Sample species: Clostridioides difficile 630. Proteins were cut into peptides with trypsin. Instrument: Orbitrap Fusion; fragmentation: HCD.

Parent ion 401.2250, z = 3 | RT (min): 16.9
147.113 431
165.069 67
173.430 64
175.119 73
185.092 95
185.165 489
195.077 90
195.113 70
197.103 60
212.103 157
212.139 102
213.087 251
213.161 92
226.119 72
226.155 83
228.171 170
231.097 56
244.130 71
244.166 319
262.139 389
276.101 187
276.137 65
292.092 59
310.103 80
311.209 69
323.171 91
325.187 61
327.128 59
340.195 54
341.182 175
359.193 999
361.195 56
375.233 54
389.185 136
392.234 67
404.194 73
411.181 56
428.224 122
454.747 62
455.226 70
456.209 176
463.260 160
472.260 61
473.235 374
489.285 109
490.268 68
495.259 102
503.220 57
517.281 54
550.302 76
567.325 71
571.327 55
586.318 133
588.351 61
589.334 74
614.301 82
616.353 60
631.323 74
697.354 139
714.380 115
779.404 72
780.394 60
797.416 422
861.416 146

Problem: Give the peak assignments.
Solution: 147.113 [y1 +K], 262.139 [y2 +D], 359.193 [y3 +P], 473.235 [y4 +N], 586.318 [y5 +I], 714.380 [y6 +Q], 861.416 [y7 +M[+15.9949]], 495.259 [y8++ +K], 213.161 [b2 +IV], 616.353 [b5 +KM[+15.9949]Q], 244.130 [y2-H2O], 341.182 [y3-H2O], 455.226 [y4-H2O], 456.209 [y4-NH3], 697.354 [y6-NH3], 797.416 [y7-CH4SO], 463.260 [y8-CH4SO++], 185.165 [a2], 588.351 [a5], 185.092 [int. PD-CO], 212.103 [int. NP], 213.087 [int. PD], 228.171 [int. VK], 276.101 [int. M[+15.9949]Q], 276.137 [int. KM[+15.9949]], 325.187 [int. INP], 327.128 [int. NPD], 389.185 [int. M[+15.9949]QI], 404.194 [int. KM[+15.9949]Q], 517.281 [int. KM[+15.9949]QI]

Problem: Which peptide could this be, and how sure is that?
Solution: IVKM[+15.9949]QINPDK
Confidence: secure, 99%
Close rivals: n/a

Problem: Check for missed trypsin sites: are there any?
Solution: The chain stayed uncut after K3, which makes 1.